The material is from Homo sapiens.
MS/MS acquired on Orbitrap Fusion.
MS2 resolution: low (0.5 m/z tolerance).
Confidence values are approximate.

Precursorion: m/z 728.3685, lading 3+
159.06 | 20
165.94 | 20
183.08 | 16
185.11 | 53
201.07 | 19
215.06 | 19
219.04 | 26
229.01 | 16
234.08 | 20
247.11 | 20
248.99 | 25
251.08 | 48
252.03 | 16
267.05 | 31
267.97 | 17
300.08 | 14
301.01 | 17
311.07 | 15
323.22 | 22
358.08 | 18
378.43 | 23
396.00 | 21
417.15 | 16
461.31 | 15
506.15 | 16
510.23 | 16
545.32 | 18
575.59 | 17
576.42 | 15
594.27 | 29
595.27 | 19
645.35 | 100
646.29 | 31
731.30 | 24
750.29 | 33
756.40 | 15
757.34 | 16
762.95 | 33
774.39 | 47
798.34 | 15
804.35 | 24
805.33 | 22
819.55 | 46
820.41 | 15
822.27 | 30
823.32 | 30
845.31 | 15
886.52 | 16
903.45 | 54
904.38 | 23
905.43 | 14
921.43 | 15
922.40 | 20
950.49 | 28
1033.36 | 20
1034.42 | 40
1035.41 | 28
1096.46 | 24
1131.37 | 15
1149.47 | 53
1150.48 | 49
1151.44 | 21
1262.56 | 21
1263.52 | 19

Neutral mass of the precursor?
That works out to 2182.084 Da: (m/z − 1.00728) × 3.

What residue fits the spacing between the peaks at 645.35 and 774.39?
Gap 129.04: glutamate (E), residue mass 129.04.

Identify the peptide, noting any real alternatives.
EHQQALDVLDMEEPINK(+8.01)R(+10.01)
Assignment confidence: 0.99

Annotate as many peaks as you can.
185.11 [y1] | 248.99 [b2-H2O] | 267.05 [b2] | 323.22 [y5++] | 461.31 [b8++] | 506.15 [b4-NH3] | 575.59 [y9++ or b10++] | 594.27 [b5] | 645.35 [y5] | 646.29 [y5 iso1] | 756.40 [y6-H2O] | 757.34 [y6-NH3] | 774.39 [y6] | 804.35 [b7-H2O] | 822.27 [b7] | 903.45 [y7] | 921.43 [b8] | 1034.42 [y8 or b9] | 1149.47 [y9 or b10] | 1262.56 [y10] | 1263.52 [y10 iso1]

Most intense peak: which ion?
m/z 645.35 = y5; the last 5 residues (PINKR), charge 1+.

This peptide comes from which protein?
Cell division cycle protein 16 homolog (CDC16, Q13042), residues 85 to 102.

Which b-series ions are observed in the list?
b2, b5, b7 and b8.